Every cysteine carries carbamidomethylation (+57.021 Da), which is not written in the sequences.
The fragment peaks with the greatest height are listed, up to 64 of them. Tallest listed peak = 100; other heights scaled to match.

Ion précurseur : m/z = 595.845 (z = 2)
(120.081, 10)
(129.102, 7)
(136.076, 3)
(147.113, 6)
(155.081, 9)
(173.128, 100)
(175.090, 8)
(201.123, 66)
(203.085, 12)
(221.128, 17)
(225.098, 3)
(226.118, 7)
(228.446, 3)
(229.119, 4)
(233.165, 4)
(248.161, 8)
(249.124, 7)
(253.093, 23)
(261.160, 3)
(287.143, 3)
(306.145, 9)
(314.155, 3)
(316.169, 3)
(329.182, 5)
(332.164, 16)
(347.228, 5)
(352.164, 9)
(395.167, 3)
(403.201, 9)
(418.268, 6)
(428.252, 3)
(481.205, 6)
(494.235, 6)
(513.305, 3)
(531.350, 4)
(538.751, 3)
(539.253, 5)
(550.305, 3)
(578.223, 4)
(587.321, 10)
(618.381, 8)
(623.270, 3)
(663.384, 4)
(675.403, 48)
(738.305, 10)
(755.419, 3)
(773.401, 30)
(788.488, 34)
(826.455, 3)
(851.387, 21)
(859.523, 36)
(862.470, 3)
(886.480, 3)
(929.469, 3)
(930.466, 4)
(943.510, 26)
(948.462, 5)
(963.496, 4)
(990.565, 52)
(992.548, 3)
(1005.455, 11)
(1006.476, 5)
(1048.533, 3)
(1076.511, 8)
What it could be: {"TVMALGSLAVTK": "high, 99%"}
Elemental formula: C52H95N13O16S; Backbone bonds with an ion: 10 of 11; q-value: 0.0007; Precursor neutral mass: 1189.675 Da; Residues whose order the peaks leave open: T1-V2
Peak identities: [(129.102, "y1-H2O"), (147.113, "y1"), (173.128, "a2"), (175.090, "MA-CO internal"), (201.123, "b2"), (203.085, "MA internal"), (248.161, "y2"), (314.155, "b3-H2O"), (316.169, "MAL internal"), (329.182, "ALGS internal"), (332.164, "b3"), (347.228, "y3"), (403.201, "b4"), (418.268, "y4"), (531.350, "y5"), (618.381, "y6"), (675.403, "y7"), (755.419, "b8-H2O"), (788.488, "y8"), (826.455, "b9-H2O"), (859.523, "y9"), (990.565, "y10")]

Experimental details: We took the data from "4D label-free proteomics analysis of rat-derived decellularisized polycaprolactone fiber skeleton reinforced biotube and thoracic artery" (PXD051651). The origin of the sample is Rattus norvegicus. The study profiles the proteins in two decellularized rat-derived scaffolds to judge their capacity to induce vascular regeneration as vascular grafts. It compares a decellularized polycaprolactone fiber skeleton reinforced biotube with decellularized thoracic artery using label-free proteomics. Experimental condition: material: decellularized polycaprolactone fiber reinforced biotube. enzyme=trypsin. Tandem mass spectra were obtained on Orbitrap Fusion by means of HCD fragmentation.